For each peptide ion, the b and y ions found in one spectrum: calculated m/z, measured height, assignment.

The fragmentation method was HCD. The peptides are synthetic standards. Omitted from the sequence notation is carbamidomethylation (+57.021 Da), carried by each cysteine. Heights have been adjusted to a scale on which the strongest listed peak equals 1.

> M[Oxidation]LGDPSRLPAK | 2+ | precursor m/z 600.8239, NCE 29
147.113,0.130 y1 / 218.150,0.020 y2 /
261.127,0.250 b2 / 315.203,0.160 y3 /
318.148,0.070 b3 / 384.740,0.120 y7^2 /
428.287,0.030 y4 / 433.175,0.360 b4 /
443.726,0.070 b8^2 / 470.764,0.030 y9^2 /
527.771,0.030 b10^2 / 671.420,0.040 y6 /
768.473,1.000 y7 / 883.500,0.120 y8 /
886.445,0.090 b8 / 940.521,0.430 y9 /
1054.535,0.080 b10

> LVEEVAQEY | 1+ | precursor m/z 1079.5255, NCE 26
182.081,0.110 y1 / 213.160,0.140 b2 /
311.124,0.070 y2 / 342.202,0.180 b3 /
439.182,0.180 y3 / 471.245,1.000 b4 /
510.219,0.110 y4 / 570.313,0.660 b5 /
609.288,0.140 y5 / 641.350,0.570 b6 /
738.330,0.040 y6 / 769.409,0.470 b7 /
867.373,0.050 y7 / 898.452,0.690 b8

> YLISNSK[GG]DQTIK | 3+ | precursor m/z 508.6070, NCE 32
147.113,0.740 y1 / 260.197,0.280 y2 /
277.155,0.890 b2 / 361.245,0.270 y3 /
467.254,0.290 y7^2 / 489.303,0.360 y4 /
524.275,0.240 y8^2 / 567.791,0.750 y9^2 /
604.330,1.000 y5 / 624.333,0.510 y10^2 /
846.468,0.370 y6 / 933.500,0.590 y7 /
1047.543,0.470 y8 / 1134.575,0.910 y9

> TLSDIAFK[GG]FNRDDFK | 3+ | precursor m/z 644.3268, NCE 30
147.113,0.050 y1 / 215.139,0.180 b2 /
294.181,0.200 y2 / 302.171,0.010 b3 /
409.208,0.030 y3 / 417.198,0.030 b4 /
592.296,0.020 y8^2 / 665.831,0.080 y9^2 /
680.336,0.010 y5 / 701.349,0.170 y10^2 /
757.891,0.140 y11^2 / 794.379,0.020 y6 /
815.405,0.110 y12^2 / 858.921,1.000 y13^2 /
915.463,0.050 y14^2 / 941.448,0.040 y7 /
1183.585,0.030 y8 / 1330.654,0.020 y9 /
1401.691,0.010 y10

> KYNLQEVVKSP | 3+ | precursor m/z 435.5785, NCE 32
116.071,1.000 y1 / 136.074,0.213 imm. Y /
203.103,0.298 y2 / 265.171,0.064 y5^2 /
292.166,0.064 b2 / 331.198,0.255 y3 /
406.208,0.383 b3 / 430.266,0.255 y4 /
507.285,0.043 y9^2 / 519.293,0.319 b4 /
529.334,0.085 y5 / 647.351,0.106 b5 /
658.377,0.128 y6 / 776.394,0.128 b6

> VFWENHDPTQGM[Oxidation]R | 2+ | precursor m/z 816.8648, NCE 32
175.119,0.179 y1 / 247.144,0.286 b2 /
322.154,0.036 y2 / 379.176,0.107 y3 /
433.223,0.196 b3 / 479.214,0.054 y8^2 /
507.234,0.036 y4 / 536.235,0.125 y9^2 /
562.266,0.125 b4 / 600.757,0.071 y10^2 /
608.282,0.036 y5 / 676.309,0.071 b5 /
693.796,0.303 y11^2 / 705.335,1.000 y6 /
767.331,0.143 y12^2 / 813.368,0.125 b6 /
820.362,0.286 y7 / 928.395,0.447 b7 /
957.421,0.161 y8 / 1071.464,0.143 y9 /
1126.495,0.018 b9 / 1200.506,0.089 y10 /
1386.586,0.036 y11

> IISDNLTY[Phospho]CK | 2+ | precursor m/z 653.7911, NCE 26
147.113,0.050 y1 / 227.175,0.290 b2 /
307.143,0.040 y2 / 314.207,0.040 b3 /
540.707,0.030 y8^2 / 543.277,0.020 b5 /
550.173,0.080 y3 / 597.249,0.090 y9^2 /
651.221,0.180 y4 / 656.361,0.010 b6 /
764.305,0.070 y5 / 878.348,0.090 y6 /
993.375,0.100 y7 / 1080.407,1.000 y8 /
1193.491,0.070 y9

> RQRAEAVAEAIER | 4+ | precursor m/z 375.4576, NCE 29
175.119,0.240 y1 / 209.126,0.060 y3^2 /
244.645,0.020 y4^2 / 304.162,0.530 y2 /
321.178,0.160 b5^2 / 356.696,0.330 b6^2 /
406.230,0.650 b7^2 / 417.246,0.430 y3 /
441.749,0.820 b8^2 / 488.283,0.370 y4 /
506.270,1.000 b9^2 / 541.789,0.270 b10^2 /
617.325,0.080 y5 / 688.362,0.020 y6

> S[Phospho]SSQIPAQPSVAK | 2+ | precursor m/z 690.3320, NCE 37
147.113,0.040 y1 / 218.150,0.080 y2 /
255.038,0.070 b2 / 317.218,0.050 y3 /
342.070,0.010 b3 / 399.229,0.050 y8^2 /
404.250,0.040 y4 / 470.128,0.040 b4 /
501.303,0.690 y5 / 583.212,0.010 b5 /
629.362,0.030 y6 / 700.399,0.050 y7 /
797.452,1.000 y8 / 910.536,0.090 y9 /
1038.594,0.010 y10